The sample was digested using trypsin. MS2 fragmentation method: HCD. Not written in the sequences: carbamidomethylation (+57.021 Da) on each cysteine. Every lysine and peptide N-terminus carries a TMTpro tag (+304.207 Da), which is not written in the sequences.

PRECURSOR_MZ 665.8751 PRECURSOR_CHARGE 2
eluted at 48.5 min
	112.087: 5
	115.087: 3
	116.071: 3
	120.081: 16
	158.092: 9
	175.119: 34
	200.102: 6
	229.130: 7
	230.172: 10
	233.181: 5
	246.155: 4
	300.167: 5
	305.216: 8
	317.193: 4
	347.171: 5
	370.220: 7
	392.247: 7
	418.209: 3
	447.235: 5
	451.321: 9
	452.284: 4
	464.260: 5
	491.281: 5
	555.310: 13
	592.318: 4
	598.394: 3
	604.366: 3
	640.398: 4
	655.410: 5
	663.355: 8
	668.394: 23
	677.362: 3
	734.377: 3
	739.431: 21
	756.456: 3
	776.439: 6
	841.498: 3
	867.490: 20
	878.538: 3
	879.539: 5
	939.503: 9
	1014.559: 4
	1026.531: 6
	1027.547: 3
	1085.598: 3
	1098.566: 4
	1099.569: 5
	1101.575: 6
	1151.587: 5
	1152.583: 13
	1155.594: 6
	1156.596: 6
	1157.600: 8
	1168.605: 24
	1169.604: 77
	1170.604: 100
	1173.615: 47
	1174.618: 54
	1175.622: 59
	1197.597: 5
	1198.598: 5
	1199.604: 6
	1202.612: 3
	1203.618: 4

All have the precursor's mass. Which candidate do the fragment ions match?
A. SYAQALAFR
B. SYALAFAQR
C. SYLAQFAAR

(C)
Count the b and y ions that match: 5 for A, 7 for B and 15 for C.

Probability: 99%
Ions assigned: {"imm(R-NH3)": 112.087, "imm(F)": 120.081, "y1-NH3": 158.092, "y1": 175.119, "y2-NH3": 229.130, "y2": 246.155, "y3-NH3": 300.167, "intact tag": 305.216, "y3": 317.193, "internal-AQF": 347.171, "b1": 392.247, "internal-AQFA": 418.209, "y4-NH3": 447.235, "y4": 464.260, "b2": 555.310, "y5": 592.318, "a3": 640.398, "y6": 663.355, "b3": 668.394, "b4": 739.431, "y7": 776.439, "b5": 867.490, "y8": 939.503, "b6": 1014.559, "b7": 1085.598}